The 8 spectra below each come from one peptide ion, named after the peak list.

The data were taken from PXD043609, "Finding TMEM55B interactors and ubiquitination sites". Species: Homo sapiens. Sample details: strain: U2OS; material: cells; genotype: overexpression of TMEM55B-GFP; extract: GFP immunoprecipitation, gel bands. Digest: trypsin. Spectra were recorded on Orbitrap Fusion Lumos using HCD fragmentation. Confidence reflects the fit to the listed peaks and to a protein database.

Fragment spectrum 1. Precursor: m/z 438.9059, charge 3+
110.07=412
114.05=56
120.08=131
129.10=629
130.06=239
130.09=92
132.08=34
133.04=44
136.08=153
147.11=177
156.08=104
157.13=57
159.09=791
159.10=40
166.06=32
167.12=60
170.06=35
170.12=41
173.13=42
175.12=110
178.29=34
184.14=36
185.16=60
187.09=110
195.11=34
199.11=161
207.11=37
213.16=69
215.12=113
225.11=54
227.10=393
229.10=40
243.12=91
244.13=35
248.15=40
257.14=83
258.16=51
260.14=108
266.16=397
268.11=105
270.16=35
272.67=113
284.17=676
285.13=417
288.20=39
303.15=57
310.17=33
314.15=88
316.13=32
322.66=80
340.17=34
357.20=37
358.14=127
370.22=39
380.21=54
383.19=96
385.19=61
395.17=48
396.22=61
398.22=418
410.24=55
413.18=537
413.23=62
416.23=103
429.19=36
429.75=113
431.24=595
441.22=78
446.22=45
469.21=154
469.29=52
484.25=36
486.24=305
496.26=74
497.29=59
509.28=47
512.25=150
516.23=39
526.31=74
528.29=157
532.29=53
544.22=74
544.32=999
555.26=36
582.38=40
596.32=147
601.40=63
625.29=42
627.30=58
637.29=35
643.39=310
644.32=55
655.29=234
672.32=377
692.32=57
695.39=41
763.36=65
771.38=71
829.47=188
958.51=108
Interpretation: KMPEWVLFHK
Chance of being right: 99%
Share of listed intensity explained: 73%; Bonds covered: 8 of 9; Observed mass: 1313.696 Da
Fragment ions: 147.11 -> y1 | 284.17 -> y2 | 431.24 -> y3 | 544.32 -> y4 | 272.67 -> y4²⁺ | 643.39 -> y5 | 829.47 -> y6 | 958.51 -> y7 | 528.29 -> y8²⁺ | 260.14 -> b2 | 357.20 -> b3 | 486.24 -> b4 | 672.32 -> b5 | 771.38 -> b6 | 129.10 -> y1-H2O | 130.09 -> y1-NH3 | 266.16 -> y2-H2O | 413.23 -> y3-H2O | 526.31 -> y4-H2O | 243.12 -> b2-NH3 | 340.17 -> b3-NH3 | 469.21 -> b4-NH3 | 655.29 -> b5-NH3 | 644.32 -> a5 | 185.16 -> internal VL-CO | 199.11 -> internal PE-CO | 213.16 -> internal VL | 227.10 -> internal PE | 229.10 -> internal MP | 257.14 -> internal FH-CO | 285.13 -> internal FH | 316.13 -> internal EW | 358.14 -> internal MPE | 395.17 -> internal PEW-H2O | 398.22 -> internal LFH | 413.18 -> internal PEW | 497.29 -> internal VLFH | 512.25 -> internal PEWV | 544.22 -> internal MPEW | 110.07 -> immonium H | 120.08 -> immonium F | 159.09 -> immonium W

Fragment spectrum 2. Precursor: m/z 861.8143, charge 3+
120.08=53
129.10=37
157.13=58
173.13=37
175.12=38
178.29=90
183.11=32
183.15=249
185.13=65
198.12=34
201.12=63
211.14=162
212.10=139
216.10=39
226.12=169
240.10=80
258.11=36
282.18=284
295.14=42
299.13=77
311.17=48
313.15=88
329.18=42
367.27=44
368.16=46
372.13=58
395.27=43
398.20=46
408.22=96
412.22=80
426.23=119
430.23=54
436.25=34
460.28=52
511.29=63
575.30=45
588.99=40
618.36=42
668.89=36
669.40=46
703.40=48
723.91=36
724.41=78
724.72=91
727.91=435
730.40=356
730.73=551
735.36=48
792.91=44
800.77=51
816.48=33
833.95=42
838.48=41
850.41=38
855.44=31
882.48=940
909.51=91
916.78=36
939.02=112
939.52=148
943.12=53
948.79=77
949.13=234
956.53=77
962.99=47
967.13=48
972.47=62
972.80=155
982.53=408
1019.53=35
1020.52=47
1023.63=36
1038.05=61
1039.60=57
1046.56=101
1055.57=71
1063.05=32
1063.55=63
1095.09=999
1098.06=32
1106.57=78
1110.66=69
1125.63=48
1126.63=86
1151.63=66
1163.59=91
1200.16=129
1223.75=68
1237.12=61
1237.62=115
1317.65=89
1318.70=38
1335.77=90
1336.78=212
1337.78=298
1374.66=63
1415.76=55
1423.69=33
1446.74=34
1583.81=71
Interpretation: ALPLPQSLPPDFRLEPTAPALSPR
Chance of being right: 99%
Share of listed intensity explained: 43%; Bonds covered: 12 of 23; Observed mass: 2582.421 Da
Fragment ions: 175.12 -> y1 | 909.51 -> y9 | 1151.63 -> y11 | 727.91 -> y13²⁺ | 833.95 -> y15²⁺ | 882.48 -> y16²⁺ | 939.02 -> y17²⁺ | 982.53 -> y18²⁺ | 1046.56 -> y19²⁺ | 1095.09 -> y20²⁺ | 1200.16 -> y22²⁺ | 185.13 -> b2 | 282.18 -> b3 | 395.27 -> b4 | 1038.05 -> y19-NH3²⁺ | 1415.76 -> b13-NH3 | 157.13 -> a2 | 367.27 -> a4 | 295.14 -> internal PQS-H2O | 311.17 -> internal QSL-H2O | 313.15 -> internal PQS | 329.18 -> internal QSL | 426.23 -> internal LPQS | 436.25 -> internal PLPQ | 120.08 -> immonium F | 939.52 -> y17²⁺ 13C

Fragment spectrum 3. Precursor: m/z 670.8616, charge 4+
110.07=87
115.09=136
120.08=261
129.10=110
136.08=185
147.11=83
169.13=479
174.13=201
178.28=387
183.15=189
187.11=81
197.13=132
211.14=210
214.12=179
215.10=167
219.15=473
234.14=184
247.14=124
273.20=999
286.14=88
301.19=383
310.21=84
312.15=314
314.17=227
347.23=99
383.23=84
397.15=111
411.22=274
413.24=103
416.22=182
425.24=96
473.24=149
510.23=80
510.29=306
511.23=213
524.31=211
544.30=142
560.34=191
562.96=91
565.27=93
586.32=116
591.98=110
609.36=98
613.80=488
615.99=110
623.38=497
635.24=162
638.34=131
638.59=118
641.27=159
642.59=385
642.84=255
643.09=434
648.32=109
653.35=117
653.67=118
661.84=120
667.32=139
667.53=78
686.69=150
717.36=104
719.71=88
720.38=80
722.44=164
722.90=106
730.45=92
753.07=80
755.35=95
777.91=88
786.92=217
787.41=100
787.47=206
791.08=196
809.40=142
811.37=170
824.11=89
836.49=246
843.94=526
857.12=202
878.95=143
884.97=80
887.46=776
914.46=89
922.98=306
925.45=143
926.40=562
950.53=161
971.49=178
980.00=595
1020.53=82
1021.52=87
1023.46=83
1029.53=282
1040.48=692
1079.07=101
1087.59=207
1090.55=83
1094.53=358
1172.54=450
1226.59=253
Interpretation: LPVDVVVNASNEDLKHYGGLAAALSK
Chance of being right: 99%
Share of listed intensity explained: 49%; Bonds covered: 19 of 25; Observed mass: 2679.417 Da
Fragment ions: 147.11 -> y1 | 234.14 -> y2 | 347.23 -> y3 | 560.34 -> y6 | 730.45 -> y8 | 787.47 -> y9 | 950.53 -> y10 | 1087.59 -> y11 | 544.30 -> y11²⁺ | 786.92 -> y15²⁺ | 843.94 -> y16²⁺ | 562.96 -> y16³⁺ | 887.46 -> y17²⁺ | 591.98 -> y17³⁺ | 922.98 -> y18²⁺ | 980.00 -> y19²⁺ | 653.67 -> y19³⁺ | 1029.53 -> y20²⁺ | 686.69 -> y20³⁺ | 1079.07 -> y21²⁺ | 719.71 -> y21³⁺ | 791.08 -> y23³⁺ | 824.11 -> y24³⁺ | 642.59 -> y25⁴⁺ | 211.14 -> b2 | 310.21 -> b3 | 425.24 -> b4 | 524.31 -> b5 | 623.38 -> b6 | 722.44 -> b7 | 836.49 -> b8 | 129.10 -> y1-H2O | 777.91 -> y15-H2O²⁺ | 878.95 -> y17-NH3²⁺ | 914.46 -> y18-NH3²⁺ | 971.49 -> y19-NH3²⁺ | 1020.53 -> y20-H2O²⁺ | 183.15 -> a2 | 214.12 -> internal AAA | 312.15 -> internal PVD | 314.17 -> internal VDV | 411.22 -> internal PVDV | 413.24 -> internal VDVV | 510.29 -> internal PVDVV | 609.36 -> internal PVDVVV | 110.07 -> immonium H | 136.08 -> immonium Y | 642.84 -> y25⁴⁺ 13C | 643.09 -> y25⁴⁺ 13C2

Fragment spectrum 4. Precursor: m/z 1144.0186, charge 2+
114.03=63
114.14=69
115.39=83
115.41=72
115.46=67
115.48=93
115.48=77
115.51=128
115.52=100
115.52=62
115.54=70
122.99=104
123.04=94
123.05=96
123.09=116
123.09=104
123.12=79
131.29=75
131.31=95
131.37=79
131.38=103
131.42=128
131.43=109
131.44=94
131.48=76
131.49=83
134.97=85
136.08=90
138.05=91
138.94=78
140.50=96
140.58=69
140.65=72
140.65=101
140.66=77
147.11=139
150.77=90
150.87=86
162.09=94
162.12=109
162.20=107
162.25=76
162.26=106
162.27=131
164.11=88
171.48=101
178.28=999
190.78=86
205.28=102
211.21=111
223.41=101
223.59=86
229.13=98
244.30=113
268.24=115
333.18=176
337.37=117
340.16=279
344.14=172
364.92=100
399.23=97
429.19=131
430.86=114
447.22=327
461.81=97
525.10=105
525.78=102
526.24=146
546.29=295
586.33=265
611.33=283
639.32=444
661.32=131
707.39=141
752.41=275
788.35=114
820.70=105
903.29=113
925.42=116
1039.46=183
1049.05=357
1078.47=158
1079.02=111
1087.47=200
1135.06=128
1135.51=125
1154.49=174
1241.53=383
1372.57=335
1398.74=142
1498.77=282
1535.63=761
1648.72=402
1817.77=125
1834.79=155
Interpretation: LPGGQWIYMSDNYTDVNGEK
Chance of being right: 99%
Share of listed intensity explained: 41%; Bonds covered: 14 of 19; Observed mass: 2286.023 Da
Fragment ions: 147.11 -> y1 | 333.18 -> y3 | 447.22 -> y4 | 546.29 -> y5 | 661.32 -> y6 | 925.42 -> y8 | 1039.46 -> y9 | 1154.49 -> y10 | 1241.53 -> y11 | 1372.57 -> y12 | 1535.63 -> y13 | 1648.72 -> y14 | 1834.79 -> y15 | 1087.47 -> y19²⁺ | 639.32 -> b6 | 752.41 -> b7 | 1817.77 -> y15-NH3 | 1078.47 -> y19-H2O²⁺ | 611.33 -> a6 | 1135.51 -> p-NH3²⁺ | 340.16 -> internal PGGQ | 429.19 -> internal GGQW | 526.24 -> internal PGGQW | 136.08 -> immonium Y

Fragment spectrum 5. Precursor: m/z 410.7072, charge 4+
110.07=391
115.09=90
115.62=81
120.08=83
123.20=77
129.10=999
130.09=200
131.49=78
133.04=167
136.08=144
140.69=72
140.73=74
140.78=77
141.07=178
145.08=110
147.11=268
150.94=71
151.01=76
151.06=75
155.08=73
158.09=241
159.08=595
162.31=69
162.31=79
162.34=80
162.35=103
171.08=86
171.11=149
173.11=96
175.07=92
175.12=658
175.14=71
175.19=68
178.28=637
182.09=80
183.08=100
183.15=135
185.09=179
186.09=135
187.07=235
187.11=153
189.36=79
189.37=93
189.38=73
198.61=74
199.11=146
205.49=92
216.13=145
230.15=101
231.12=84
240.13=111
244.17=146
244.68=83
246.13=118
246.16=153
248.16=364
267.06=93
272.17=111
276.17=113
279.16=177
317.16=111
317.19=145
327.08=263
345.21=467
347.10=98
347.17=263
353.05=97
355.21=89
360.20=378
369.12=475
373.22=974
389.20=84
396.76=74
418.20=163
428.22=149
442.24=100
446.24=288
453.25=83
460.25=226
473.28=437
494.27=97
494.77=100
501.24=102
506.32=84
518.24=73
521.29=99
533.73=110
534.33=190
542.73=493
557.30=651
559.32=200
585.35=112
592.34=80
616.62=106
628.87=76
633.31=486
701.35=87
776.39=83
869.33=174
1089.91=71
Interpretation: NADSEIKHSTPSPTR
Chance of being right: 90%
Share of listed intensity explained: 21%; Bonds covered: 6 of 14; Observed mass: 1638.800 Da
Fragment ions: 175.12 -> y1 | 276.17 -> y2 | 373.22 -> y3 | 187.11 -> y3²⁺ | 460.25 -> y4 | 557.30 -> y5 | 279.16 -> y5²⁺ | 186.09 -> b2 | 355.21 -> y3-H2O | 442.24 -> y4-H2O | 158.09 -> a2 | 110.07 -> immonium H

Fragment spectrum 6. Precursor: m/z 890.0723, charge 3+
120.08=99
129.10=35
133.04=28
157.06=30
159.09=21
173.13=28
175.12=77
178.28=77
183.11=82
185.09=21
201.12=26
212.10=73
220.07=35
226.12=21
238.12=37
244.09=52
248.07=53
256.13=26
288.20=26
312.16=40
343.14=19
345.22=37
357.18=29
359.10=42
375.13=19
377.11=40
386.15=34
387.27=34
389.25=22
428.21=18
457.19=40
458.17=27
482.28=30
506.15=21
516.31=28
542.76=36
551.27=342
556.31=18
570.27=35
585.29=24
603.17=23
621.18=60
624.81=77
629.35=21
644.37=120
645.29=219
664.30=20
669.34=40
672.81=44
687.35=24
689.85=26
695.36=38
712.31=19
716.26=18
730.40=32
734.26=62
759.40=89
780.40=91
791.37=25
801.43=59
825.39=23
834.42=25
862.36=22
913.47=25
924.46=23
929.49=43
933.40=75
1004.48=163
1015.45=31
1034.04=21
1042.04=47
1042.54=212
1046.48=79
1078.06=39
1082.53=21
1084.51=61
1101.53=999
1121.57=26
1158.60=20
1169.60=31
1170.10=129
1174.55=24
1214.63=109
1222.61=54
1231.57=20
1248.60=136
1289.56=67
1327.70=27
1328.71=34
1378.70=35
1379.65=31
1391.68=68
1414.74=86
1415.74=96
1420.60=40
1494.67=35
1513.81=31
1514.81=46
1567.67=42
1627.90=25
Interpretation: C[+57.0215]SEEDLKAIQDMFPNMDQEVIR
Chance of being right: 99%
Share of listed intensity explained: 59%; Bonds covered: 19 of 21; Observed mass: 2667.195 Da
Fragment ions: 175.12 -> y1 | 288.20 -> y2 | 387.27 -> y3 | 516.31 -> y4 | 644.37 -> y5 | 759.40 -> y6 | 1004.48 -> y8 | 1101.53 -> y9 | 551.27 -> y9²⁺ | 1248.60 -> y10 | 624.81 -> y10²⁺ | 1379.65 -> y11 | 1494.67 -> y12 | 248.07 -> b2 | 377.11 -> b3 | 506.15 -> b4 | 621.18 -> b5 | 734.26 -> b6 | 862.36 -> b7 | 933.40 -> b8 | 1046.48 -> b9 | 1174.55 -> b10 | 1289.56 -> b11 | 645.29 -> b11²⁺ | 1420.60 -> b12 | 1567.67 -> b13 | 1084.51 -> y9-NH3 | 542.76 -> y9-NH3²⁺ | 1231.57 -> y10-NH3 | 359.10 -> b3-H2O | 603.17 -> b5-H2O | 716.26 -> b6-H2O | 133.04 -> a1 | 220.07 -> a2 | 212.10 -> internal PN | 244.09 -> internal QD | 343.14 -> internal PNM | 357.18 -> internal IQD | 375.13 -> internal QDM | 428.21 -> internal AIQD | 458.17 -> internal PNMD | 120.08 -> immonium F

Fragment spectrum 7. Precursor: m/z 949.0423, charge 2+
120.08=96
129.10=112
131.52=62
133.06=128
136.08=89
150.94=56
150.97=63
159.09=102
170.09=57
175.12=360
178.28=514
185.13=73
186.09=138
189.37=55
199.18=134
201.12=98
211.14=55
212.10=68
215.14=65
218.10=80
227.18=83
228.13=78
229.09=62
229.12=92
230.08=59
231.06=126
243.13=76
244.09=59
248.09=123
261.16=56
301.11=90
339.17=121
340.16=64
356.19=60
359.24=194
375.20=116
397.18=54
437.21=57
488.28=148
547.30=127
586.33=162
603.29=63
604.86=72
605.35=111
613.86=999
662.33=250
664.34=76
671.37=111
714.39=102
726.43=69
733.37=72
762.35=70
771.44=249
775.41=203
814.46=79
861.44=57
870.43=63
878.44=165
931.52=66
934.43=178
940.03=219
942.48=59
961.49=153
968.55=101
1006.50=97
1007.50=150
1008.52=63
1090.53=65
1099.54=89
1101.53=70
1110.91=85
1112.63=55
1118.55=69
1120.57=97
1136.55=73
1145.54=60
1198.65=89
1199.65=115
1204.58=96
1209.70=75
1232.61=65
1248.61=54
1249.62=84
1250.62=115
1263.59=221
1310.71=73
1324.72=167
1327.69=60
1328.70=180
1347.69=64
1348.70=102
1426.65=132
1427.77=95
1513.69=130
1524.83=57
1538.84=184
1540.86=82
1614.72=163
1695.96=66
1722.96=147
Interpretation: LLESLDQLELRVEALR
Chance of being right: 90%
Share of listed intensity explained: 29%; Bonds covered: 6 of 15; Observed mass: 1896.070 Da
Fragment ions: 175.12 -> y1 | 359.24 -> y3 | 488.28 -> y4 | 613.86 -> y10²⁺ | 771.44 -> y13²⁺ | 227.18 -> b2 | 1538.84 -> b13 | 1722.96 -> b15 | 726.43 -> y6-NH3 | 968.55 -> y8-NH3 | 1209.70 -> y10-NH3 | 604.86 -> y10-H2O²⁺ | 605.35 -> y10-NH3²⁺ | 1324.72 -> y11-NH3 | 1524.83 -> y13-NH3 | 199.18 -> a2 | 940.03 -> p-H2O²⁺

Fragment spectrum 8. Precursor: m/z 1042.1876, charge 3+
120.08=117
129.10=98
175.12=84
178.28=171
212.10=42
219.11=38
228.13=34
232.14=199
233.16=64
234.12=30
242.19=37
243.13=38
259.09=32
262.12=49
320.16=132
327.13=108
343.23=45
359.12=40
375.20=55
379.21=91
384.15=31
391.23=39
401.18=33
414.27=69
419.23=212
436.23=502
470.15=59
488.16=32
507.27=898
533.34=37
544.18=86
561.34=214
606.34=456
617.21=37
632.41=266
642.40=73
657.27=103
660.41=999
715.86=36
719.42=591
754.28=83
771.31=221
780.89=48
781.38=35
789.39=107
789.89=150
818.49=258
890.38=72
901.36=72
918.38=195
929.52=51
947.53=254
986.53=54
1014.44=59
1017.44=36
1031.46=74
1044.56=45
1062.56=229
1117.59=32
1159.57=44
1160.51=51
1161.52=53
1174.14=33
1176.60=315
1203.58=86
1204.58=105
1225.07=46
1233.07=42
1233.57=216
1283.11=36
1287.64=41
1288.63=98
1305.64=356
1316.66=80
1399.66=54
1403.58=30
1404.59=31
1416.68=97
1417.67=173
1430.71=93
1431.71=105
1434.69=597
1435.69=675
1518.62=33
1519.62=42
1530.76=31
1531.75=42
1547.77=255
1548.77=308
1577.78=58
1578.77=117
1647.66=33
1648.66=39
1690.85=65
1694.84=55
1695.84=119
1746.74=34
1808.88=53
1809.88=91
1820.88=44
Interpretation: KITAFVPNDGC[+57.0215]LNFIEENDEVLVAGFGR
Chance of being right: 99%
Share of listed intensity explained: 79%; Bonds covered: 23 of 27; Observed mass: 3123.541 Da
Fragment ions: 175.12 -> y1 | 232.14 -> y2 | 379.21 -> y3 | 436.23 -> y4 | 507.27 -> y5 | 606.34 -> y6 | 719.42 -> y7 | 818.49 -> y8 | 947.53 -> y9 | 1062.56 -> y10 | 1176.60 -> y11 | 1305.64 -> y12 | 1434.69 -> y13 | 1547.77 -> y14 | 1694.84 -> y15 | 1808.88 -> y16 | 1233.07 -> y22²⁺ | 242.19 -> b2 | 343.23 -> b3 | 414.27 -> b4 | 561.34 -> b5 | 660.41 -> b6 | 986.53 -> b9 | 1203.58 -> b11 | 1316.66 -> b12 | 1430.71 -> b13 | 715.86 -> b13²⁺ | 1577.78 -> b14 | 789.39 -> b14²⁺ | 1690.85 -> b15 | 929.52 -> y9-H2O | 1159.57 -> y11-NH3 | 1287.64 -> y12-H2O | 1416.68 -> y13-H2O | 642.40 -> b6-H2O | 533.34 -> a5 | 632.41 -> a6 | 212.10 -> internal PN | 219.11 -> internal AF | 228.13 -> internal LN | 234.12 -> internal NF-CO | 243.13 -> internal IE | 259.09 -> internal EE | 262.12 -> internal NF | 320.16 -> internal TAF | 327.13 -> internal PND | 359.12 -> internal END | 375.20 -> internal LNF | 384.15 -> internal PNDG | 419.23 -> internal TAFV | 488.16 -> internal EEND | 544.18 -> internal PNDGC[+57.0215] | 657.27 -> internal PNDGC[+57.0215]L | 120.08 -> immonium F | 789.89 -> b14²⁺ 13C | 1204.58 -> b11 13C | 1431.71 -> b13 13C | 1435.69 -> y13 13C | 1548.77 -> y14 13C | 1809.88 -> y16 13C